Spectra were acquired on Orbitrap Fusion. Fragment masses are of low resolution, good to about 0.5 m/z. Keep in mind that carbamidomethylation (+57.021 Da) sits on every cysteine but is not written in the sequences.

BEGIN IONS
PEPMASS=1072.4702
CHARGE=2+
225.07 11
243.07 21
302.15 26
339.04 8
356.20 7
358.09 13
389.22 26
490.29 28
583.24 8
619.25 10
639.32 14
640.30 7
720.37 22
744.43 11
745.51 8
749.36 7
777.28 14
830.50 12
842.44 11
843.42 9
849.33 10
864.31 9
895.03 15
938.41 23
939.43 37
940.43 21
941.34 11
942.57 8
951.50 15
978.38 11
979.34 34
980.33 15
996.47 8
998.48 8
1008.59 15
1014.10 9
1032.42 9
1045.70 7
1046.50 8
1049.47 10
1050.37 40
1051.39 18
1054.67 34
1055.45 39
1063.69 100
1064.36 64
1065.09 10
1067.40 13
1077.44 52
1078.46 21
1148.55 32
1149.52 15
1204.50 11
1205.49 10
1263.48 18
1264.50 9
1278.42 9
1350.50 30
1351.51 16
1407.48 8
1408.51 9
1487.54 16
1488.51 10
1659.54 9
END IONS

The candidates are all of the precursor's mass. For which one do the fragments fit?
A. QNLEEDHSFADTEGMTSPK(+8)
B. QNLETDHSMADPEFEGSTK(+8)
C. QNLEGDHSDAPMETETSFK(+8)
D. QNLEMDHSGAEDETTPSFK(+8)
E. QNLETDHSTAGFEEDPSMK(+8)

C (QNLEGDHSDAPMETETSFK(+8)).

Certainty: firm, 99%
Peak assignments: b2-H2O+ at 225.07, b2+ at 243.07, y2+ at 302.15, b3-NH3+ at 339.04, b3+ at 356.20, y3+ at 389.22, y4+ at 490.29, b11++ at 583.24, y5+ at 619.25, b6-H2O+ at 639.32, y6+ at 720.37, y13++ at 744.43, b7-NH3+ at 777.28, y15++ at 830.50, y7+ at 849.33, b8-NH3+ at 864.31, y16++ at 895.03, y17++ at 951.50, b9-H2O+ at 978.38, b9-NH3+ at 979.34, b9+ at 996.47, y18++ at 1008.59, b10-H2O+ at 1049.47, b10-NH3+ at 1050.37, b10-NH3+ 13C at 1051.39, parent-H2O++ at 1063.69, parent-NH3++ at 1064.36, b10+ at 1067.40, y9+ at 1077.44, y9+ 13C at 1078.46, y10+ at 1148.55, y10+ 13C at 1149.52, y11+ at 1263.48, y11+ 13C at 1264.50, b12-NH3+ at 1278.42, y12+ at 1350.50, y12+ 13C at 1351.51, b13-NH3+ at 1407.48, b13-NH3+ 13C at 1408.51, y13+ at 1487.54, y13+ 13C at 1488.51, y15+ at 1659.54